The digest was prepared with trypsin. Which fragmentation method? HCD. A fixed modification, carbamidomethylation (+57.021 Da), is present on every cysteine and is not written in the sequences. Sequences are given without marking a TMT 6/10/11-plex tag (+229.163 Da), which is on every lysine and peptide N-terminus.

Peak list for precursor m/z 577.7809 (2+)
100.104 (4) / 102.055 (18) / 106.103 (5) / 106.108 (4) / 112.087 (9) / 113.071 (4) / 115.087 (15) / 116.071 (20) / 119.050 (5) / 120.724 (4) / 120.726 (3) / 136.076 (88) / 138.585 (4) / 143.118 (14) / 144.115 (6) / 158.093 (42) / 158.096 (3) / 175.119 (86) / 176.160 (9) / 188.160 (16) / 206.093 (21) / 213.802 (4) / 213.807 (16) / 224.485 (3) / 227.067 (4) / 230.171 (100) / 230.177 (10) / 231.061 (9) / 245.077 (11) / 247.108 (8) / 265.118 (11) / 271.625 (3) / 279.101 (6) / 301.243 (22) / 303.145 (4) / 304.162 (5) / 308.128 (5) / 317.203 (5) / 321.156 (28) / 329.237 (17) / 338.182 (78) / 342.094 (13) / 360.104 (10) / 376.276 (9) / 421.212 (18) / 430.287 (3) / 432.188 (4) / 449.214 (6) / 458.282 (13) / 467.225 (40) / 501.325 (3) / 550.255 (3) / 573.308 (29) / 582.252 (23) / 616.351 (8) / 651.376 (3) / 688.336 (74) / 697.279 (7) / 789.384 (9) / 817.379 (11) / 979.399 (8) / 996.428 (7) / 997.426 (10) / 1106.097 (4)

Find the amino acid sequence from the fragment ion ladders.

The precursor, m/z 577.7809 with charge state 2+, has neutral mass 1153.547 Da.

y series, C-terminal residue first, counted from water plus a proton (19.018):
y1 175.119: +156.101 = R
y2 338.182: +163.063 = Y
y3 467.225: +129.043 = E
y4 582.252: +115.027 = D
y5 697.279: +115.027 = D
Subtracting the last y ion from MH+: 457.28 = a gap that could be D + L/I, or E + V, or M + P, after taking off the terminal +229.16

b series, N-terminal residue first, counted from a proton (1.007):
b1 329.237: +328.230 = V with the terminal +229.16
b2 458.282: +129.045 = E
b3 573.308: +115.026 = D
b4 688.336: +115.028 = D
b5 817.379: +129.043 = E
(MH+ - H2O) less the final b ion: 319.16 = a gap that could be R + Y

Spectrum assigned to VEDDEYR (calc. 1153.545 Da).

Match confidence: 99%
Explained peaks:
230.171 whole tag
136.076 imm Y
175.119 y1+
338.182 y2+
688.336 b4+
158.093 y1-NH3+
467.225 y3+
573.308 b3+
321.156 y2-NH3+
582.252 y4+
301.243 a1+
102.055 imm E
329.237 b1+
458.282 b2+
342.094 int EDD-H2O
245.077 int ED
817.379 b5+
360.104 int EDD
112.087 imm R-NH3
789.384 a5+
231.061 int DD
697.279 y5+
449.214 y3-H2O+
227.067 int ED-H2O
430.287 a2+